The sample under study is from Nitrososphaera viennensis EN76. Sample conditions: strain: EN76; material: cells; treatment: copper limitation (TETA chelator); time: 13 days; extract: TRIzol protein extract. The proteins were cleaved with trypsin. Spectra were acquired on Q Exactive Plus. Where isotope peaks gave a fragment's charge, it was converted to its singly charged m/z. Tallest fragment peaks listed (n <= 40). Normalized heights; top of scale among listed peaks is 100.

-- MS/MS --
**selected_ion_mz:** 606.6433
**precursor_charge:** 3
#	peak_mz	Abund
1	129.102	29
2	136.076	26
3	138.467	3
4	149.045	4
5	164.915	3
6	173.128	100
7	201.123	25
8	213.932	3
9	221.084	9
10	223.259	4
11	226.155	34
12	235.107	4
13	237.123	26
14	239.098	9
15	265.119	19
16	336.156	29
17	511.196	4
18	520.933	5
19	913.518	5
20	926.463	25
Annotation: y2 +YG at 239.098, y8 at 926.463, b2 +SL at 201.123, a2 at 173.128, int PK at 226.155, int YA at 235.107, int TY-CO at 237.123, int TY at 265.119, int TYA at 336.156, imm. Y at 136.076
Call: SLTYAMPKPIDKSFYG, 0.60
Precursor neutral mass: 1816.908 Da